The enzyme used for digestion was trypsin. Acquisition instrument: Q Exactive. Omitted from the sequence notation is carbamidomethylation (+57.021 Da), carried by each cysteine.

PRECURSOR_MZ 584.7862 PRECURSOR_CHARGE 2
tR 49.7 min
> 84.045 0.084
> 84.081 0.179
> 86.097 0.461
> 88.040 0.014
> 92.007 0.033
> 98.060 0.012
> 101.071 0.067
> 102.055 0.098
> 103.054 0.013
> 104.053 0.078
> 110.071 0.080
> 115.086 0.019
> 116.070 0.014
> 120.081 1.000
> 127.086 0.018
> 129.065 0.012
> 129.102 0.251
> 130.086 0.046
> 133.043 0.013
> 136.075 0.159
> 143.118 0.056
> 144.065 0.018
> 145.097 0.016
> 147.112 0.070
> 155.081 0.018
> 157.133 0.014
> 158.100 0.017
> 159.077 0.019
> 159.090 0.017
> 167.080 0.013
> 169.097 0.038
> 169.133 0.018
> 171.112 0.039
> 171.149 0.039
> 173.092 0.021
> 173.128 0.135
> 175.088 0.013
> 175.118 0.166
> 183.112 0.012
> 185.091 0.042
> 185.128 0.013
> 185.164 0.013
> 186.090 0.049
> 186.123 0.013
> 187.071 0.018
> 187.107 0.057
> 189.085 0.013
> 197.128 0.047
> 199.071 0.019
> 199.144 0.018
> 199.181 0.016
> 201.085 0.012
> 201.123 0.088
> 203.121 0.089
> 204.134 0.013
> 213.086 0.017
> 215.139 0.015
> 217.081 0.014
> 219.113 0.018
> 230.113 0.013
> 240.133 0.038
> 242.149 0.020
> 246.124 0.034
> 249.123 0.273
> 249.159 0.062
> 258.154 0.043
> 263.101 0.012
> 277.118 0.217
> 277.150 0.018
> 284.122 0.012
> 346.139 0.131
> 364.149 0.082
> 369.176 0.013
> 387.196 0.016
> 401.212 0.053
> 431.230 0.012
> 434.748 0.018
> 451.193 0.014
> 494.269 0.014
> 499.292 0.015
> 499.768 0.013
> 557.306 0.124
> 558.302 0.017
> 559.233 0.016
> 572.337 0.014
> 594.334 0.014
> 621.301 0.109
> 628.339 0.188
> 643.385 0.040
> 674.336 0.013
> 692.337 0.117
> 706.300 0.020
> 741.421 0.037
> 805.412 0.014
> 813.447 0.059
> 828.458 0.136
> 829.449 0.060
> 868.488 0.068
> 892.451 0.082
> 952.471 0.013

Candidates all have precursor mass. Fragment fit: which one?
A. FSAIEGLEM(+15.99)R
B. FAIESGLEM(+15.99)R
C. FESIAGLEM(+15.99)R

The answer is C. Compare the matched b and y ions: 3 for A, 4 for B and 8 for C.

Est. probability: 0.99
Explained peaks:
m/z 84.045: immonium E-H2O
m/z 86.097: immonium L/I
m/z 101.071: int AG-CO
m/z 102.055: immonium E
m/z 104.053: immonium M
m/z 120.081: immonium F
m/z 129.065: int AG
m/z 143.118: int GL-CO
m/z 157.133: int IA-CO
m/z 171.112: int GL
m/z 173.128: int SI-CO
m/z 175.118: y1
m/z 183.112: int SI-H2O
m/z 185.128: int IA
m/z 189.085: int ES-CO
m/z 199.071: int ES-H2O
m/z 201.123: int SI
m/z 217.081: int ES
m/z 242.149: int IAG
m/z 249.123: a2
m/z 258.154: y2-CH4SO
m/z 277.118: b2
m/z 346.139: b3-H2O
m/z 364.149: b3
m/z 387.196: y3-CH4SO
m/z 451.193: y3
m/z 621.301: y5
m/z 628.339: y6-CH4SO
m/z 692.337: y6
m/z 741.421: y7-CH4SO
m/z 805.412: y7
m/z 828.458: y8-CH4SO
m/z 892.451: y8